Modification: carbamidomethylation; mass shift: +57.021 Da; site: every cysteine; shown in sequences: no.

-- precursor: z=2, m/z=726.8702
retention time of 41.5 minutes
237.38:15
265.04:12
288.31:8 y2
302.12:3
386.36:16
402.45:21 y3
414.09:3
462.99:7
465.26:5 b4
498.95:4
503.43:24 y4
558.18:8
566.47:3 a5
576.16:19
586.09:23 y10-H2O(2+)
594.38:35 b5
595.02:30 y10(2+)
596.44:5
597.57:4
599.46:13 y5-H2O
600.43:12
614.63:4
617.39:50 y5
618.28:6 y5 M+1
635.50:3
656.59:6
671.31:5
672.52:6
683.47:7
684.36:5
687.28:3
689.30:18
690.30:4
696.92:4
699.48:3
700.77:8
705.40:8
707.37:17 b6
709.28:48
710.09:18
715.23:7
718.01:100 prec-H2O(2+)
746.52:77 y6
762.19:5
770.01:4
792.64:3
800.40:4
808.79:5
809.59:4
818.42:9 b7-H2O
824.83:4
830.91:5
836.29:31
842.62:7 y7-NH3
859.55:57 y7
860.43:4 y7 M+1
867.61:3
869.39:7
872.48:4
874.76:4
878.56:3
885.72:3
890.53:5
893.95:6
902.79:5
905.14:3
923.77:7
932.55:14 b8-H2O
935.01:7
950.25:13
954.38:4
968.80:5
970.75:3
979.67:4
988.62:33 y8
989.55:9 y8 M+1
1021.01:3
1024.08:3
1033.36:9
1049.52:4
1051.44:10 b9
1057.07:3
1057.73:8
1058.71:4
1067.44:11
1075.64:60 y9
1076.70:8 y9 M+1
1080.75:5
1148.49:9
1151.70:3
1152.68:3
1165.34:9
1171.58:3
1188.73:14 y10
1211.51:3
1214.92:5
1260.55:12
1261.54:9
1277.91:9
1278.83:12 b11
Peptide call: TYLSELENTNIR
P(correct): 0.99
PTMs: none; Chemical formula: C62H101N17O23; Calculated mass: 1451.7256 Da; Error: +0.2 ppm; Share of listed intensity explained: 55%; Bond coverage: 10 of 11; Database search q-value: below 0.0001; Order not shown by the fragments: T1-Y2

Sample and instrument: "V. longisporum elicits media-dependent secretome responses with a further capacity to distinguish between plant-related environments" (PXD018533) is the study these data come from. In terms of species, the sample is from Verticillium longisporum. Experimental condition: strain: Vl43; material: culture supernatant (exoproteome); medium: simulated xylem medium; time: 4 days in test medium after 4 days pre-culture. Proteins were subjected to digestion with trypsin. Fragmentation was carried out by CID, with LTQ Orbitrap Velos as the instrument. Fragment m/z values are accurate only to about 0.5.